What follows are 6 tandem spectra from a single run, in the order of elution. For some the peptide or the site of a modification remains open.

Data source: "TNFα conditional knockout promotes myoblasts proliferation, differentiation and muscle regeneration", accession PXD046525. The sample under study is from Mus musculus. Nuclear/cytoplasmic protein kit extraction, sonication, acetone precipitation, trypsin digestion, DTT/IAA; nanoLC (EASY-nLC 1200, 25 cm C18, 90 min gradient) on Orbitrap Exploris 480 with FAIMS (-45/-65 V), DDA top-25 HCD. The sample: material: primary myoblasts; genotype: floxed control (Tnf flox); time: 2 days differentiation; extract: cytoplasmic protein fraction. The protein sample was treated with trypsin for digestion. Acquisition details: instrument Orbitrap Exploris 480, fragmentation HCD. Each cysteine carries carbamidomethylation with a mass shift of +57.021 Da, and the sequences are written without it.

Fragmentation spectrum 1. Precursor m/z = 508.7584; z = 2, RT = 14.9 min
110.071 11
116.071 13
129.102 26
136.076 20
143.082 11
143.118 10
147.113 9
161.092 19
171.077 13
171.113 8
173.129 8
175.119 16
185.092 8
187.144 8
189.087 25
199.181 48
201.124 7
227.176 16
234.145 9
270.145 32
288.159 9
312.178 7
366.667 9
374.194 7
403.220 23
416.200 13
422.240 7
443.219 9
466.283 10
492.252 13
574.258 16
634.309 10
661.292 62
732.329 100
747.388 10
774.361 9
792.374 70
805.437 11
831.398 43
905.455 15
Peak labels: none
Proposed sequence: no confident match

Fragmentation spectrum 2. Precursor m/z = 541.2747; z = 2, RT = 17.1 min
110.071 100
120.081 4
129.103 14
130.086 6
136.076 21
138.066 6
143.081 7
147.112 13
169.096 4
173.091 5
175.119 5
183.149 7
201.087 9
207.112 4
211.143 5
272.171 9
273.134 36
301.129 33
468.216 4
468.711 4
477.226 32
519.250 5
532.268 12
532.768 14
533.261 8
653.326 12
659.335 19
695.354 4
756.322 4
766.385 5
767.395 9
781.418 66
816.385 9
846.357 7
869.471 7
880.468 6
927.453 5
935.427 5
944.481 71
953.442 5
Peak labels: none
Proposed sequence: none found

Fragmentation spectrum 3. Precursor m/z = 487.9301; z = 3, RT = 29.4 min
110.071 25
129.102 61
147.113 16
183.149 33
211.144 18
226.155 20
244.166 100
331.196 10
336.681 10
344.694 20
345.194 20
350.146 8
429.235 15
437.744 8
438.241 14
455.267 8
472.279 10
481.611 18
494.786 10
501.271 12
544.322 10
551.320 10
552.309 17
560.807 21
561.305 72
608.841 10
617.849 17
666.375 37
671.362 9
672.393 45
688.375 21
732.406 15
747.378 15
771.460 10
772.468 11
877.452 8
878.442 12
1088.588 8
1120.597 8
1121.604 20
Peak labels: none
Proposed sequence: not identified
Several fragments fit a peptide of similar m/z: KPLPDHVSIVEPK [z=3] - y(1) 147.113, b(2) 226.155, y(2) 244.166, y(4) 472.279, b(5) 551.320, y(6) 672.393, b(6) 688.375, y(7) 771.460, y(10) 1120.597

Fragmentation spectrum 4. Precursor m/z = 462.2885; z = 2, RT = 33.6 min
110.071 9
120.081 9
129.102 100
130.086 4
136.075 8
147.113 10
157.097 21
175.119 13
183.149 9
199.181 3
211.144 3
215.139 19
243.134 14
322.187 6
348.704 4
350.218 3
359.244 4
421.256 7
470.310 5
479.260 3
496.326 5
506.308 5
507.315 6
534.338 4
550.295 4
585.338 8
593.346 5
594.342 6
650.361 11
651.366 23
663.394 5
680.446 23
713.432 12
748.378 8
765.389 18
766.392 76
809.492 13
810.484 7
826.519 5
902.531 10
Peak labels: none
Proposed sequence: unidentified

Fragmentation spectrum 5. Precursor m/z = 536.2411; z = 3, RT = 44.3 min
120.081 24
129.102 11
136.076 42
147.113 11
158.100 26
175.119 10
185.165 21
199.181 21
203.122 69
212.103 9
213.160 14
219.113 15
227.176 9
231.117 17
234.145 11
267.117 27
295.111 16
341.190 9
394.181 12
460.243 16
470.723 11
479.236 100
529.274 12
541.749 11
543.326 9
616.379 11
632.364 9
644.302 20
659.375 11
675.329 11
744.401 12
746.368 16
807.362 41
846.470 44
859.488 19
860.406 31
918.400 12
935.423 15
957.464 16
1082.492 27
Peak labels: none
Proposed sequence: no confident match

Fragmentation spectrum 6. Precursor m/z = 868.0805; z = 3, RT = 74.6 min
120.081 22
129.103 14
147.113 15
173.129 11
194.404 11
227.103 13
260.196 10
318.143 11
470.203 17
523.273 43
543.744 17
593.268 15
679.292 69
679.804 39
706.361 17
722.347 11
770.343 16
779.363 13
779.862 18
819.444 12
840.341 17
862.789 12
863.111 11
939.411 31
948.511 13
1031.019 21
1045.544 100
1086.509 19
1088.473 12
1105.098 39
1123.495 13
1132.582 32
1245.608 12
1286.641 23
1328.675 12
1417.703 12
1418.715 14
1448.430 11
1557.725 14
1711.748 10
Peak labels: none
Proposed sequence: unidentified